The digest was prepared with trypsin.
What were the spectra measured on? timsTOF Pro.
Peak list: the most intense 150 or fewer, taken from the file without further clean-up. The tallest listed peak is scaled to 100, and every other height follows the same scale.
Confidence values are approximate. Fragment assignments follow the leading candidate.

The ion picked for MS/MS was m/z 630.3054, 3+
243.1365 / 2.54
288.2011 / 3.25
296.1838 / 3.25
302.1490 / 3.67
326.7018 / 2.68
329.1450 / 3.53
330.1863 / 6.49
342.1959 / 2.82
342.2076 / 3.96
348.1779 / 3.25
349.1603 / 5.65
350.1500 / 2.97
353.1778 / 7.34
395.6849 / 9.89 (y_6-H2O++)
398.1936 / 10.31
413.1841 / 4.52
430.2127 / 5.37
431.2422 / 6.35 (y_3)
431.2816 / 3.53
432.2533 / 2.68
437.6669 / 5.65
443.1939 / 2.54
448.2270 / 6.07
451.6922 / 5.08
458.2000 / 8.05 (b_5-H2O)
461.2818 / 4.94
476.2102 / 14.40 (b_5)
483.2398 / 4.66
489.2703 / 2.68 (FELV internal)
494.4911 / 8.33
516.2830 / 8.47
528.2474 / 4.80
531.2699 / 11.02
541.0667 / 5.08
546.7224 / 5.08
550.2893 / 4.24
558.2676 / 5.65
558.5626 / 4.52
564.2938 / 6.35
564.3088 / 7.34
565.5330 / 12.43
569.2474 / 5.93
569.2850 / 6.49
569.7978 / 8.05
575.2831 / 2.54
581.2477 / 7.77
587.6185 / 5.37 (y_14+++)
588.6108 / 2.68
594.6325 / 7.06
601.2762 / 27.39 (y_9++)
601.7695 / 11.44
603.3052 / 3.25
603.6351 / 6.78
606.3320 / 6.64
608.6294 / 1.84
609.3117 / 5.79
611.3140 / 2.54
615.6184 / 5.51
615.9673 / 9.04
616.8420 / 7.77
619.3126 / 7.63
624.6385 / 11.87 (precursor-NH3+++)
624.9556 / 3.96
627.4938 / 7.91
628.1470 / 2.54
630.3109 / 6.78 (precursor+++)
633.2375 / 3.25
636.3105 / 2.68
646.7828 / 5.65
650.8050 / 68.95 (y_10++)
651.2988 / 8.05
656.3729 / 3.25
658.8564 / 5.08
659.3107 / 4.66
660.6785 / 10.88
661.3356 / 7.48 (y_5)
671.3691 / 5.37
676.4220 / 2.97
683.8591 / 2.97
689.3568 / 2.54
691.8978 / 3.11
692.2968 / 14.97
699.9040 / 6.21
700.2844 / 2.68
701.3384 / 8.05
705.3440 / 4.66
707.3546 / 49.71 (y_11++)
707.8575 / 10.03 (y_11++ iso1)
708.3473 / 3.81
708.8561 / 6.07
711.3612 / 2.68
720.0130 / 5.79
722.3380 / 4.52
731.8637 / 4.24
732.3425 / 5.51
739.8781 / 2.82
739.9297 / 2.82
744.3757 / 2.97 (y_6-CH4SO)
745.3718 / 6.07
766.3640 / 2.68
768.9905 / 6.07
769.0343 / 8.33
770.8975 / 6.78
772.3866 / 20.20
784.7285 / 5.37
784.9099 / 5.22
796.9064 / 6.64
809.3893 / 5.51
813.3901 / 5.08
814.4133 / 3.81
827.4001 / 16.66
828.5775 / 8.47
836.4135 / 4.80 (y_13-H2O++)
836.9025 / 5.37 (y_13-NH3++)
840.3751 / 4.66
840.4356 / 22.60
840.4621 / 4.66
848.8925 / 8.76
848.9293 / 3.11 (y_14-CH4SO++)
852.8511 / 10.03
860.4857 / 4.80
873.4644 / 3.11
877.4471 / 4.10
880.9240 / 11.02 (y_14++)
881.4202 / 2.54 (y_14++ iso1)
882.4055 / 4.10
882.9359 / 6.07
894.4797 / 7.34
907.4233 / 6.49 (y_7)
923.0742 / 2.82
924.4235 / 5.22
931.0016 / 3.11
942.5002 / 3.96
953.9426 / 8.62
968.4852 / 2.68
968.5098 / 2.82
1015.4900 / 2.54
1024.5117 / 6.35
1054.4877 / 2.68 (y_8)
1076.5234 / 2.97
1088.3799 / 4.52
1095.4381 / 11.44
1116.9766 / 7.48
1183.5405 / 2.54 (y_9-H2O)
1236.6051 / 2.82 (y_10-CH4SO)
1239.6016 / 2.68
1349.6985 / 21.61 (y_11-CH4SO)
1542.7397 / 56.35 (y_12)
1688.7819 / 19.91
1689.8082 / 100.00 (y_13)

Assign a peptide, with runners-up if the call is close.
GAAFELVFM(+15.99)VM(+15.99)TEHFK - 99%